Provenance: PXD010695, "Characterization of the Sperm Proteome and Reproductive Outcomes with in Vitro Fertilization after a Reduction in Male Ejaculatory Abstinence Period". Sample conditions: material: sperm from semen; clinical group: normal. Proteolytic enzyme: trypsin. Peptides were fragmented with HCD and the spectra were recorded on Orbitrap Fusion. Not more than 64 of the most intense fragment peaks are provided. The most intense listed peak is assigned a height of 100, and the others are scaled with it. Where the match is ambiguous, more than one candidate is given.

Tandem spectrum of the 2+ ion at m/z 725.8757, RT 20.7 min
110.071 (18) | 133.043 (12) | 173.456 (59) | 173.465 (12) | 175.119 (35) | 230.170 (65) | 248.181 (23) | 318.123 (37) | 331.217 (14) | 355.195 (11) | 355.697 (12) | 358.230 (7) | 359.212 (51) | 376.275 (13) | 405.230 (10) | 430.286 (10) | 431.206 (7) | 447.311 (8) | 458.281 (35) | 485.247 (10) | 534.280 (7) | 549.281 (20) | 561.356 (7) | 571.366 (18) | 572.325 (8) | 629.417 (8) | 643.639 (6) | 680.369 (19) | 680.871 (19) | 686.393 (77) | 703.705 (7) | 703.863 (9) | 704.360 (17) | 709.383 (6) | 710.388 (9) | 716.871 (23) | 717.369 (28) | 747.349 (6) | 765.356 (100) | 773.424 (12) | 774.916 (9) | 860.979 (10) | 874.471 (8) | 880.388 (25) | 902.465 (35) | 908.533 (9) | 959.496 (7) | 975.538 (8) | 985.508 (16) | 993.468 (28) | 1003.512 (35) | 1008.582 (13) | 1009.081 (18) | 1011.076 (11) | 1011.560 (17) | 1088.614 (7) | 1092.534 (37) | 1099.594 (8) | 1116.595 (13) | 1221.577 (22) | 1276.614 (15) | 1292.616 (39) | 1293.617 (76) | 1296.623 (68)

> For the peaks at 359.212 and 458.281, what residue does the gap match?
Gap of 99.069 observed, consistent with residue mass 99.068 for valine (V).

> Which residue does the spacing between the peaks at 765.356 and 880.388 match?
Taking the difference yields 115.032, in agreement with aspartate (D), residue mass 115.027.

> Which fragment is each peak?
175.119 = y1; 549.281 = y4; 765.356 = y6; 880.388 = y7; 993.468 = y8; 1092.534 = y9; 359.212 = b1; 458.281 = b2; 571.366 = b3; 686.393 = b4; 773.424 = b5; 902.465 = b6; 1003.512 = b7; 1116.595 = b8; 318.123 = y2-NH3; 431.206 = y3-NH3; 747.349 = y6-H2O; 985.508 = b7-H2O; 331.217 = a1; 430.286 = a2; 874.471 = a6; 716.871 = precursor-H2O^2+; 133.043 = imm. C(cam); 230.170 = whole tag; 717.369 = precursor-H2O^2+ iso1

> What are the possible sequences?
(tmt)-EVLDSETLC(cam)R [99%]